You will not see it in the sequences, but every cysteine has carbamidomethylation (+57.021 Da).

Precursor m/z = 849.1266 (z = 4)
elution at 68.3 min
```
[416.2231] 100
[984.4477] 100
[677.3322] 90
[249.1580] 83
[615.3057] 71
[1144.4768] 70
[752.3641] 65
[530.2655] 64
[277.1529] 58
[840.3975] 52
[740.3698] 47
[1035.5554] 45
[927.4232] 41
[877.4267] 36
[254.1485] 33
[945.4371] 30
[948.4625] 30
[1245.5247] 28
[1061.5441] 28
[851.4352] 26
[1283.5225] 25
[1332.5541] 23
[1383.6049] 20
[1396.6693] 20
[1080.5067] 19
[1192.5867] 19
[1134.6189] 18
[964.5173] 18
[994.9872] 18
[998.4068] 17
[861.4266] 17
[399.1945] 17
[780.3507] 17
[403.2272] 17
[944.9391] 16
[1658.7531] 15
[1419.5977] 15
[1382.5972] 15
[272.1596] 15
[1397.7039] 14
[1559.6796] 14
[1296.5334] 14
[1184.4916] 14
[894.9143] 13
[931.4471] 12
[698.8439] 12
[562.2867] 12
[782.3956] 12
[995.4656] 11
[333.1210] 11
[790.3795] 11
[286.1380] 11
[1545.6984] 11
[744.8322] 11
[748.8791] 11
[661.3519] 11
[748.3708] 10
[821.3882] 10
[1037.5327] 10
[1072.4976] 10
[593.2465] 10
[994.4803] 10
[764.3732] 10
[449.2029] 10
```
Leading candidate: IYVDAVIN(+0.98)HMCGNAVSAGTSSTCGSYFNPGSR
Est. probability: 0.65
Runners-up: IYVDAVINHMCGN(+0.98)AVSAGTSSTCGSYFNPGSR, 0.25
The doubt is over which residue is modified.
Observed mass: 3392.477 Da
Assigned peaks, assuming the first: 249.1580 a2+; 277.1529 b2+; 286.1380 int VDA; 399.1945 y4-NH3+; 416.2231 y4+; 449.2029 int YVDA; 530.2655 y5+; 562.2867 b5+; 661.3519 b6+; 677.3322 y6+; 744.8322 b13++; 780.3507 b14++; 840.3975 y7+; 927.4232 y8+; 984.4477 y9+; 1144.4768 y10+; 1184.4916 y23++; 1245.5247 y11+; 1332.5541 y12+; 1419.5977 y13+; 1559.6796 b14+; 1658.7531 b15+

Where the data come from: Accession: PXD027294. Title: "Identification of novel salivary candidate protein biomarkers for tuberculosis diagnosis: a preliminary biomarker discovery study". Material from Homo sapiens was analysed. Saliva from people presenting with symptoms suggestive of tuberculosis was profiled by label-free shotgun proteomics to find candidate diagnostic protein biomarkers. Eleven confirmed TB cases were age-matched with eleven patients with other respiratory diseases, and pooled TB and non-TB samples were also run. Peptides were produced with trypsin as the protease. Measured on Q Exactive (HCD).